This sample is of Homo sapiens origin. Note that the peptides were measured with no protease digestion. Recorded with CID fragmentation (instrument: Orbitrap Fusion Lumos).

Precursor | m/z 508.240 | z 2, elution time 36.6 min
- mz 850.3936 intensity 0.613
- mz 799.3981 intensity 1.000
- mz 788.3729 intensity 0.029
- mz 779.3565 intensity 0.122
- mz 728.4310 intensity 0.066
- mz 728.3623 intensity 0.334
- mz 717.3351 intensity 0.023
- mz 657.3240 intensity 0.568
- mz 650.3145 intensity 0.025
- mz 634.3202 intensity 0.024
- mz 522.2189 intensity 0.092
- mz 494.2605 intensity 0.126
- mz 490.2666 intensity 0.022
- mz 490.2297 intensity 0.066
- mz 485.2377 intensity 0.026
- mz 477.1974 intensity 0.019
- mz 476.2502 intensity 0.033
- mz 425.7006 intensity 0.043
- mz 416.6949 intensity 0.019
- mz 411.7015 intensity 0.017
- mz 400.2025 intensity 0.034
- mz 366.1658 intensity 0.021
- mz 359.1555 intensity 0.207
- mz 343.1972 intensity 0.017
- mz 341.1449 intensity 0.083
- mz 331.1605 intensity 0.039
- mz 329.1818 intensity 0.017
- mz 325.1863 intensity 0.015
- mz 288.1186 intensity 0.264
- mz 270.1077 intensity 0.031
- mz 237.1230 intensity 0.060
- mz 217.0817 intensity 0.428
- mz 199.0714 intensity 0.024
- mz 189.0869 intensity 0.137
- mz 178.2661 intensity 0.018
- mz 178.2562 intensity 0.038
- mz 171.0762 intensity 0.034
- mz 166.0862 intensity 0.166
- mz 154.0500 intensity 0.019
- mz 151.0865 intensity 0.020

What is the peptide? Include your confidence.
* SEAAYKEAF	99%

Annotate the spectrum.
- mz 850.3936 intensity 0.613 b8
- mz 799.3981 intensity 1.000 y7
- mz 788.3729 intensity 0.029 ?
- mz 779.3565 intensity 0.122 b7
- mz 728.4310 intensity 0.066 ?
- mz 728.3623 intensity 0.334 y6
- mz 717.3351 intensity 0.023 ?
- mz 657.3240 intensity 0.568 y5
- mz 650.3145 intensity 0.025 b6
- mz 634.3202 intensity 0.024 ?
- mz 522.2189 intensity 0.092 b5
- mz 494.2605 intensity 0.126 y4
- mz 490.2666 intensity 0.022 ?
- mz 490.2297 intensity 0.066 ?
- mz 485.2377 intensity 0.026 ?
- mz 477.1974 intensity 0.019 ?
- mz 476.2502 intensity 0.033 y4-H2O
- mz 425.7006 intensity 0.043 b8²⁺
- mz 416.6949 intensity 0.019 b8-H2O²⁺
- mz 411.7015 intensity 0.017 ?
- mz 400.2025 intensity 0.034 y7²⁺
- mz 366.1658 intensity 0.021 y3
- mz 359.1555 intensity 0.207 b4
- mz 343.1972 intensity 0.017 ?
- mz 341.1449 intensity 0.083 b4-H2O
- mz 331.1605 intensity 0.039 a4
- mz 329.1818 intensity 0.017 int KEA
- mz 325.1863 intensity 0.015 ?
- mz 288.1186 intensity 0.264 b3
- mz 270.1077 intensity 0.031 b3-H2O
- mz 237.1230 intensity 0.060 y2
- mz 217.0817 intensity 0.428 b2
- mz 199.0714 intensity 0.024 b2-H2O
- mz 189.0869 intensity 0.137 a2
- mz 178.2661 intensity 0.018 ?
- mz 178.2562 intensity 0.038 ?
- mz 171.0762 intensity 0.034 ?
- mz 166.0862 intensity 0.166 y1
- mz 154.0500 intensity 0.019 ?
- mz 151.0865 intensity 0.020 ?